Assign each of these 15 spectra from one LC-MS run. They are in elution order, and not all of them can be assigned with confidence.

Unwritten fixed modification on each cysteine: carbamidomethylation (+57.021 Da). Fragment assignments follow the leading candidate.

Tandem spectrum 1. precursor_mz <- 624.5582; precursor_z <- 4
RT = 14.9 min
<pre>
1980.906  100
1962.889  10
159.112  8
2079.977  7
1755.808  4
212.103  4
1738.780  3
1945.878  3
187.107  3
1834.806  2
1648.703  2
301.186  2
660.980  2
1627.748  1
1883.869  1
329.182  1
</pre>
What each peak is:
ion	m/z
y16	1980.906
y16-H2O	1962.889
a2	159.112
y17	2079.977
y14	1755.808
y14-NH3	1738.780
b2	187.107
y16+++	660.980
y13	1627.748
y15	1883.869
Candidates, best first: {"SVASAVPQQQQQQHHQQHDSVK": "90%"}

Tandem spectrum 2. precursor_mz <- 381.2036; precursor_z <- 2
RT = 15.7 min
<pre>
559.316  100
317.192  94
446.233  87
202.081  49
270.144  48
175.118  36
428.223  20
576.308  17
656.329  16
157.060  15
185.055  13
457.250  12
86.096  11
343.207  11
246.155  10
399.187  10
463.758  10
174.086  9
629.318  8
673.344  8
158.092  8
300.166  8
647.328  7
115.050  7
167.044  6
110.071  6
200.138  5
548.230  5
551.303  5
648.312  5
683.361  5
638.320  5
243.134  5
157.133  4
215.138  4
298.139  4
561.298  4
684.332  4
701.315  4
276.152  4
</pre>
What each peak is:
ion	m/z
y5	559.316
y3	317.192
y4	446.233
b2	202.081
y1	175.118
y4-H2O	428.223
y6-NH3	656.329
b2-NH3	185.055
imm(L/I)	86.096
y2	246.155
a2	174.086
y1-NH3	158.092
y3-NH3	300.166
int. LE	243.134
int. LE-CO	215.138
b3-NH3	298.139
Candidates, best first: {"SNLEAAR with an M+1 precursor": "99%"}

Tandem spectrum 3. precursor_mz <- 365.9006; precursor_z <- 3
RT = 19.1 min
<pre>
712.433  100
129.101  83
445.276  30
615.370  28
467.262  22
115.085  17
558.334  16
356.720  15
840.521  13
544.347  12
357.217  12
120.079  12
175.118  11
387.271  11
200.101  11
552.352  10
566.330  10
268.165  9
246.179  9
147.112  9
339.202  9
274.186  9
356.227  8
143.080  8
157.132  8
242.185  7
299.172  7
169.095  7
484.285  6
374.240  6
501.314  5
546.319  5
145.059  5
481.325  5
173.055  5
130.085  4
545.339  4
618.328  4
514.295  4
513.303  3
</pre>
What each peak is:
ion	m/z
y7	712.433
y1-H2O	129.101
y4	445.276
y6	615.370
int. PAVAQ	467.262
a2	115.085
y7++	356.720
y8	840.521
y5	544.347
y3-NH3	357.217
int. AQ	200.101
b6	552.352
int. PAVAQV	566.330
b6-NH3++	268.165
y2	246.179
y1	147.112
int. PAVA	339.202
y3-H2O	356.227
b2	143.080
int. LK	242.185
int. VAQ	299.172
int. PA	169.095
y3	374.240
y1-NH3	130.085
Candidates, best first: {"AALKPAVAQVK": "99%"}

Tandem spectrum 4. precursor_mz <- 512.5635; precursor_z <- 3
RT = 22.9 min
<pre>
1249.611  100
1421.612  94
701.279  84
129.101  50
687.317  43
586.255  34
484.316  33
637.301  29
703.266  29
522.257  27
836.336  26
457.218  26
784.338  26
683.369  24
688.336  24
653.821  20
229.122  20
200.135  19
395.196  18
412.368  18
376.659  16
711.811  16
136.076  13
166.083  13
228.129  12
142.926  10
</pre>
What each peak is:
ion	m/z
y11	1421.612
y5	701.279
b6	687.317
y4	586.255
y4-CH4SO	522.257
y3	457.218
b2	229.122
imm(Y)	136.076
Candidates, best first: {"LDKSENFDEYM[Oxidation]K with an M+1 precursor": "99%"}

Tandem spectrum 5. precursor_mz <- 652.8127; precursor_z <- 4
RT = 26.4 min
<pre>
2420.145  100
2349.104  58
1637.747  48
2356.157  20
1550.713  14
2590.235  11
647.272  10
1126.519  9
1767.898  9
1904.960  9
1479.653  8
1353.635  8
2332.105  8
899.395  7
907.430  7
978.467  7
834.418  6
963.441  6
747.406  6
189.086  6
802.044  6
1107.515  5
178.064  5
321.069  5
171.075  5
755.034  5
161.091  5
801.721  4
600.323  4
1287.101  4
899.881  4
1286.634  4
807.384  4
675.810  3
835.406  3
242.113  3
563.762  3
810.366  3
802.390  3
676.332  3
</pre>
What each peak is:
ion	m/z
y21	2420.145
y20	2349.104
y21-CH4SO	2356.157
y9	1126.519
y15	1767.898
y16	1904.960
y11	1353.635
y20-NH3	2332.105
b17-H2O++	907.430
y7	834.418
y8	963.441
b2	189.086
b20++	1107.515
b2-H2O	171.075
a2	161.091
y21+++	807.384
b3-H2O	242.113
y9++	563.762
Candidates, best first: {"STASDNQHTVTIQVYEGERPM[Oxidation]TK": "85%"}

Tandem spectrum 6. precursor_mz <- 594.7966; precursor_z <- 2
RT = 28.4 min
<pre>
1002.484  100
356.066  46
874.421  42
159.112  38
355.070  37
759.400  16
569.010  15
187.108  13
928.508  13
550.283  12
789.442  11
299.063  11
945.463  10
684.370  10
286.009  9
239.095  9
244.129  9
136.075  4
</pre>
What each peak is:
ion	m/z
y9	1002.484
y7	874.421
a2	159.112
y6	759.400
b2	187.108
y8	945.463
b3	244.129
Candidates, best first: {"SVGAN[Deamidated]NEDLIR": "90%"}

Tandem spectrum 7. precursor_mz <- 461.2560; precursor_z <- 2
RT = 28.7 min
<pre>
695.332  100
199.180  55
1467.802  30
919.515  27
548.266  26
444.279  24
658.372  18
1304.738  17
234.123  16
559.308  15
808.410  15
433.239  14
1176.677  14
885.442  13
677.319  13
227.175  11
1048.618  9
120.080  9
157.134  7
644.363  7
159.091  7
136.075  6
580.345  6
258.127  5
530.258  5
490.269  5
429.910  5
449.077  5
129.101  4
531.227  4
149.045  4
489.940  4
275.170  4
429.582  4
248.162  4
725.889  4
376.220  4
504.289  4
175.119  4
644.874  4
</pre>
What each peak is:
ion	m/z
y6	695.332
a2	199.180
y5	548.266
y7	808.410
y4	433.239
y6-H2O	677.319
b2	227.175
imm(F)	120.080
y5-H2O	530.258
y1-H2O	129.101
y2	275.170
y3	376.220
Candidates, best first: {"IIFN[Deamidated]GTQK": "99%"}

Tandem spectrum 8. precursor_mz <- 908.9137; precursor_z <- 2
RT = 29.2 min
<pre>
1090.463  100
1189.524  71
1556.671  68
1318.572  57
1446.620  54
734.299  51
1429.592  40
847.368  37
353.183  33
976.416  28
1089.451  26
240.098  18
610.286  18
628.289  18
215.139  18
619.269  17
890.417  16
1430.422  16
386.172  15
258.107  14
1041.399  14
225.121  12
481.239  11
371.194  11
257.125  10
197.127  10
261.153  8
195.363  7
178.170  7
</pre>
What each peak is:
ion	m/z
y9	1090.463
y10	1189.524
b13	1556.671
y11	1318.572
y12	1446.620
y6	734.299
y12-NH3	1429.592
y7	847.368
b3-H2O	353.183
y8	976.416
int. QE-H2O	240.098
b5-H2O	610.286
b5	628.289
a2	215.139
y5	619.269
int. QE	258.107
b2-H2O	225.121
b4-H2O	481.239
b3	371.194
int. QQ	257.125
y2	261.153
Candidates, best first: {"EIQQEVNEIDDQN[Deamidated]NK": "45%", "EIQQEVNEIDDQNN[Deamidated]K": "35%", "EIQQEVNEIDDQ[Deamidated]NNK": "20%"}
Localization is not certain.

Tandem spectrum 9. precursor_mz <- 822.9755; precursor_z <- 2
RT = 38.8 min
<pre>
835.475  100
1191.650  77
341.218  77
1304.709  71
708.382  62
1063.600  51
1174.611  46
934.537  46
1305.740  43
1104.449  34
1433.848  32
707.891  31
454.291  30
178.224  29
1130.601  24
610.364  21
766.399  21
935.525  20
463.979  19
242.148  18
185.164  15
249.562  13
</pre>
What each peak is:
ion	m/z
y8	835.475
y11	1191.650
b3	341.218
y12	1304.709
y13-NH3++	708.382
y10	1063.600
y11-NH3	1174.611
y9	934.537
y5	610.364
int. QI	242.148
a2	185.164
Candidates, best first: {"IVQIQQ[Deamidated]VGPAHLNVK": "85%"}

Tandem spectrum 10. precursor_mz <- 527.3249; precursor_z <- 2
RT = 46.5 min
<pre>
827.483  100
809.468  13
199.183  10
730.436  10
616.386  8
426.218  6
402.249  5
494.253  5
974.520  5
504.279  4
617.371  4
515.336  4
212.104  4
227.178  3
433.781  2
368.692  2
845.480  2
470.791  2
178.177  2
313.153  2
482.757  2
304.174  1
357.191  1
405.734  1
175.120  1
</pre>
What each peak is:
ion	m/z
y8	827.483
y8-H2O	809.468
a2	199.183
y7	730.436
y6	616.386
y4	402.249
y5	515.336
int. PN	212.104
b2	227.178
y9++	470.791
int. PNT	313.153
y8-NH3++	405.734
y1	175.120
Candidates, best first: {"LLPNTLGLGR": "99%"}

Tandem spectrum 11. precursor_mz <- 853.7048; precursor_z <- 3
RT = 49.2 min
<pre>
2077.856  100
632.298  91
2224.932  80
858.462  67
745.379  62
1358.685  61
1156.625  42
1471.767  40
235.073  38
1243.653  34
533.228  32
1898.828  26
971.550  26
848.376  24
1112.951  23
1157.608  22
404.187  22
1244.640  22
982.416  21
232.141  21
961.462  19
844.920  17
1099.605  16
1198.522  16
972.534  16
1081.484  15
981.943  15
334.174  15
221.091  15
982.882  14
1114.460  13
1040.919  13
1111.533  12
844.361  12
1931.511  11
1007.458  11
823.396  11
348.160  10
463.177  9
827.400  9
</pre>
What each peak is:
ion	m/z
y17	2077.856
y18	2224.932
y16-CH4SO	1898.828
y18++	1112.951
b3	334.174
b2	221.091
Candidates, best first: {"YGLFDFEYM[Oxidation]HQCQGTSESSKK with an M+1 precursor": "25%"}

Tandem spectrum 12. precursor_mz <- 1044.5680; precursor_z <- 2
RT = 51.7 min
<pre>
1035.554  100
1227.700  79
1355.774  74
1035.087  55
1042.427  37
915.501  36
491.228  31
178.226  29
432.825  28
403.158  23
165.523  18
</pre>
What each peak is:
ion	m/z
precursor-NH3++	1035.554
y11	1227.700
y12	1355.774
b4	491.228
b3-NH3	403.158
Candidates, best first: {"QQYAQLQAQLLQSQAQIK with an M+1 precursor": "60%"}

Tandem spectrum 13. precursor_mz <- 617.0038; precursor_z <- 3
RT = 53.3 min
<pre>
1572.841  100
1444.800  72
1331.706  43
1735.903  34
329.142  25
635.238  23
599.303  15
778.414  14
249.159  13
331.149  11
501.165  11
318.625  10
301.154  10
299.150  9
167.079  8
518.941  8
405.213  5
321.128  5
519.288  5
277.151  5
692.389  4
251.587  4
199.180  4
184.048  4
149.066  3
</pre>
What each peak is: nothing assigned
Candidates, best first: no confident match

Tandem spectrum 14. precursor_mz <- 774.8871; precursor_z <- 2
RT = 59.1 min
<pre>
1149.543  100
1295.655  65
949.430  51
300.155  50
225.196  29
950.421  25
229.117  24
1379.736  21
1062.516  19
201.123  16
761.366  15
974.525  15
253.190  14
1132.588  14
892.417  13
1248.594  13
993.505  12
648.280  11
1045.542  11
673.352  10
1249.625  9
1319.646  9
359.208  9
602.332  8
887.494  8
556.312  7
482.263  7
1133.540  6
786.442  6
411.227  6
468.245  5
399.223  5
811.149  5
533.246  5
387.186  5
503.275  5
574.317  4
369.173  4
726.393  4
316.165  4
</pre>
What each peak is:
ion	m/z
y10	1149.543
y8	949.430
b3	300.155
b2	229.117
y9	1062.516
a2	201.123
y6	761.366
y7	892.417
y5	648.280
y12	1319.646
b5-H2O	468.245
b4	399.223
y3-NH3	387.186
Candidates, best first: {"DLAVSLGMLDEEQK with an M+1 precursor": "99%"}

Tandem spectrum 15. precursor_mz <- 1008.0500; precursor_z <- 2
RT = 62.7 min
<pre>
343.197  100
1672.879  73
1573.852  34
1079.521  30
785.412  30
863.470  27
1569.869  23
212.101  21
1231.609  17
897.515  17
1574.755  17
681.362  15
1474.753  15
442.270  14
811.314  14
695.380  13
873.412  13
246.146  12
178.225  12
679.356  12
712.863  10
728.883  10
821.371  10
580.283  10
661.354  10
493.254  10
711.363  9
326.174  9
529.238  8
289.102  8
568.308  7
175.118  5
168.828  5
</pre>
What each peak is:
ion	m/z
y3	343.197
b17	1672.879
b16	1573.852
b9	863.470
b15	1474.753
y4	442.270
y2	246.146
b7	679.356
b15-H2O++	728.883
b6	580.283
b7-H2O	661.354
b5	493.254
y3-NH3	326.174
Candidates, best first: {"GAHNISVAIDTPQGLVVPNI": "90%"}

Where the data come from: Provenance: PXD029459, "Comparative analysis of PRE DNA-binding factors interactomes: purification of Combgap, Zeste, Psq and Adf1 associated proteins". Organism: Drosophila melanogaster. The proteins underwent trypsin digestion. The mass spectrometer used for acquisition was Orbitrap Fusion Lumos.